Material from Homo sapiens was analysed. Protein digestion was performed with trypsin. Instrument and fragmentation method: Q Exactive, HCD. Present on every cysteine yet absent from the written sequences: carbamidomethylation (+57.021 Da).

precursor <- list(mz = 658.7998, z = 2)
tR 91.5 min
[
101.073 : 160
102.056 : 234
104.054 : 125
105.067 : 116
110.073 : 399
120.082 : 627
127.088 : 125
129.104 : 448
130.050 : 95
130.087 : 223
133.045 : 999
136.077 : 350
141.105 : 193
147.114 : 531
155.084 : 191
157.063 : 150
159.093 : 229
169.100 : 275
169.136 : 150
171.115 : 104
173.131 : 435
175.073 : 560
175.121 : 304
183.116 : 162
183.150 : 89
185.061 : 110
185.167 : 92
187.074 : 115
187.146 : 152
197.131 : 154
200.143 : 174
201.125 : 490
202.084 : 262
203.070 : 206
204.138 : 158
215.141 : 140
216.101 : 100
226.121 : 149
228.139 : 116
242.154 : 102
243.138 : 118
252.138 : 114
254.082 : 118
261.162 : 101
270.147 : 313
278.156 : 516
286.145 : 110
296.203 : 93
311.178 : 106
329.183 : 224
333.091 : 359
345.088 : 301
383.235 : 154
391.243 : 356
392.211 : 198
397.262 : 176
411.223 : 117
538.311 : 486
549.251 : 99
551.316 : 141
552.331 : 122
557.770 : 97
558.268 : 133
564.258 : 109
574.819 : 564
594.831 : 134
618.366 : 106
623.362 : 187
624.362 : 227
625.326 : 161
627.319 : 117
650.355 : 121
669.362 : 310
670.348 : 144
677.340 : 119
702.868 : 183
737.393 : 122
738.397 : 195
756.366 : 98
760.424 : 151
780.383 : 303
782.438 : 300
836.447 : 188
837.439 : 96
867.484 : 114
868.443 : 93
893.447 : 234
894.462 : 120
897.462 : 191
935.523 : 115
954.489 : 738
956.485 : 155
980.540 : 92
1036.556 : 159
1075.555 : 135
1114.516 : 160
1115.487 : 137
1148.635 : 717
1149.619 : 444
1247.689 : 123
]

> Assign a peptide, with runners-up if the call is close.
DSCGDLMFLMK (99%)

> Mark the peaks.
y1+ at 147.11, y2+ at 278.16, y3+ at 391.24, y4+ at 538.31, y6+ at 782.44, y7+ at 897.46, y8+ at 954.49, y9+ at 1114.52, y9++ at 557.77, b2+ at 203.07, y1-H2O+ at 129.10, y1-NH3+ at 130.09, y9-NH3++ at 549.25, b3-H2O+ at 345.09, a2+ at 175.07, int GDL at 286.15, int CGD at 333.09, imm M at 104.05, imm F at 120.08, imm C(cam) at 133.05, y9++ iso1 at 558.27

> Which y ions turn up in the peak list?
y1, y2, y3, y4, y6, y7, y8 and y9.

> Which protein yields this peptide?
Chromobox protein homolog 5 (CBX5, P45973), residues 131 to 141.

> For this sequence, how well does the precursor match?
m/z (calc) = 658.7878; error = +18.2 ppm.